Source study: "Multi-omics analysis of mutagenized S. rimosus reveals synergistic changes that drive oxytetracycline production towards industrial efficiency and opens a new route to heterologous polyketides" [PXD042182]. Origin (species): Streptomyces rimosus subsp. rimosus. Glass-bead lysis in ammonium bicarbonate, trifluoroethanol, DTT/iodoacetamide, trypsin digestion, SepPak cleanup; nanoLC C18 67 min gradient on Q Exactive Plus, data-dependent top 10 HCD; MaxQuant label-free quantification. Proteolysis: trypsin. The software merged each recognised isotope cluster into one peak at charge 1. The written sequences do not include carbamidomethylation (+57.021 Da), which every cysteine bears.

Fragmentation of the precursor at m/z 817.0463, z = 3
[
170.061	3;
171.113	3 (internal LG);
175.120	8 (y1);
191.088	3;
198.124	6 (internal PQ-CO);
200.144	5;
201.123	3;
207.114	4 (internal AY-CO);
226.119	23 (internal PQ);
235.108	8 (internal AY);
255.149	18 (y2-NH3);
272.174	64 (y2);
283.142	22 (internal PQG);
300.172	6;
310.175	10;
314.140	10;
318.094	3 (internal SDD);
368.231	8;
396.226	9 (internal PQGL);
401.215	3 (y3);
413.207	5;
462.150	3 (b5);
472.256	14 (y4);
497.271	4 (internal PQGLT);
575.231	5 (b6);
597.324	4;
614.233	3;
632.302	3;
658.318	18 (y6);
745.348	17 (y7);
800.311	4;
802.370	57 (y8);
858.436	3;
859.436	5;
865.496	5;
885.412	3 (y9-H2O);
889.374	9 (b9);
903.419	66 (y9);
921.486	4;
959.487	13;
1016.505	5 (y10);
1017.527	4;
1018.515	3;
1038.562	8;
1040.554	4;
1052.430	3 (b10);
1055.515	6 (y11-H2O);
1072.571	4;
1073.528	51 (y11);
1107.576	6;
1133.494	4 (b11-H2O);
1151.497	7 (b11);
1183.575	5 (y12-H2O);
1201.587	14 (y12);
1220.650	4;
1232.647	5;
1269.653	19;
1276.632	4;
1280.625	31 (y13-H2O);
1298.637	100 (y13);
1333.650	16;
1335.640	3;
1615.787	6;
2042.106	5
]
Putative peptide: GSSDDLGWAYVPQGLTGSGEAEPR
Posterior probability: 99%
Runners-up: none found
Precursor error: -0.9 ppm | Share of listed intensity explained: 76% | Bond coverage: 16 of 23 | Protein match: Secreted protein (SRIMR7_38475, A0ABY3ZCP7) | Position in protein: 147-170 | Protein's organism: Streptomyces rimosus | Neutral mass: 2448.117 Da | Order not fixed by the main ion series: G1-D5, G7-A9, G19-E20